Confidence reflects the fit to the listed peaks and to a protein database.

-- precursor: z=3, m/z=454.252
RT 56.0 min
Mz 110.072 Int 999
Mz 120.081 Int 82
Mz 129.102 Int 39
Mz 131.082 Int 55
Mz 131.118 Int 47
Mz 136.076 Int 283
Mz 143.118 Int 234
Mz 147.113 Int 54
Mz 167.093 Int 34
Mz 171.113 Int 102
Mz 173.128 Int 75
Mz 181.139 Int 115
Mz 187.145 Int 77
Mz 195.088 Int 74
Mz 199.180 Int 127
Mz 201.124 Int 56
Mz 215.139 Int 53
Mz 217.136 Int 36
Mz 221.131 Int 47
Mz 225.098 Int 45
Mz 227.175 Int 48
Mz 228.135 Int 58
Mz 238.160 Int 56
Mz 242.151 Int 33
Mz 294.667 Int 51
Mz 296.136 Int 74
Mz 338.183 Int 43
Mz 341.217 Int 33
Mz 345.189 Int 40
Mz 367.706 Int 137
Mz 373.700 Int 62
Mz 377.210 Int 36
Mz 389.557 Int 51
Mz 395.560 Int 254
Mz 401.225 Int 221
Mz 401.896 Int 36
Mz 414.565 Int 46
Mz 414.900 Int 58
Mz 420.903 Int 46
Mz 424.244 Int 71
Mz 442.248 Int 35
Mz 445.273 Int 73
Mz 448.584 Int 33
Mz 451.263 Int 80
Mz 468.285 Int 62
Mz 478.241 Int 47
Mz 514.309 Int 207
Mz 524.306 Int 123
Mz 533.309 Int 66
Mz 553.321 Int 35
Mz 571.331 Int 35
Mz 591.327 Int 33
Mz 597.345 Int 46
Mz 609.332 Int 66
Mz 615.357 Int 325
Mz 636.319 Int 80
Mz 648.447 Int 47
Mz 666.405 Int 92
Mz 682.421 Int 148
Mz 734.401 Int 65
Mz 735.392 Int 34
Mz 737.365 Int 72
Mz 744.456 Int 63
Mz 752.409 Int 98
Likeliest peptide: TGHSLLHTLYGR[Label:13C(6)], probability 99%
PTMs: a heavy SILAC label on R12
Molecular formula: C54[13C]6H95N19O17
Theoretical neutral mass: 1359.7355 Da
Matched intensity: 66%
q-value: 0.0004
Order taken from the database: T1-H3, S4-L6
Assignments: 110.072 (imm(H)), 131.082 (a2), 136.076 (imm(Y)), 167.093 (int(GH-CO)), 173.128 (int(SL-CO)), 181.139 (y1), 187.145 (int(TL-CO)), 195.088 (int(GH)), 199.180 (int(LL-CO)), 201.124 (int(SL)), 215.139 (int(TL)), 221.131 (y2-NH3), 225.098 (int(HS)), 227.175 (int(LL)), 238.160 (y2), 296.136 (b3), 338.183 (int(HSL)), 367.706 (y6-H2O 2+), 373.700 (b7 2+), 401.225 (y3), 424.244 (y7-H2O 2+), 448.584 (prec-NH3 3+), 451.263 (int(HSLL)), 478.241 (b5-H2O), 514.309 (y4), 524.306 (y9-H2O 2+), 533.309 (y9 2+), 591.327 (b6-H2O), 597.345 (y5-H2O), 609.332 (b6), 615.357 (y5), 734.401 (y6-H2O), 735.392 (y6-NH3), 752.409 (y6)

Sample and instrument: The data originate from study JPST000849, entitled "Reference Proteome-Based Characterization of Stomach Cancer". Sample from Homo sapiens. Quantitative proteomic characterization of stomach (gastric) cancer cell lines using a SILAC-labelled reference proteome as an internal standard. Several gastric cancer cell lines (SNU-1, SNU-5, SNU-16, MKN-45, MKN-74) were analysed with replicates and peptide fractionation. Experimental condition: strain: SNU-1; material: cells; health: stomach cancer; fraction: fraction 7. Protein digestion was performed with trypsin. Instrument: Q Exactive; fragmentation: HCD.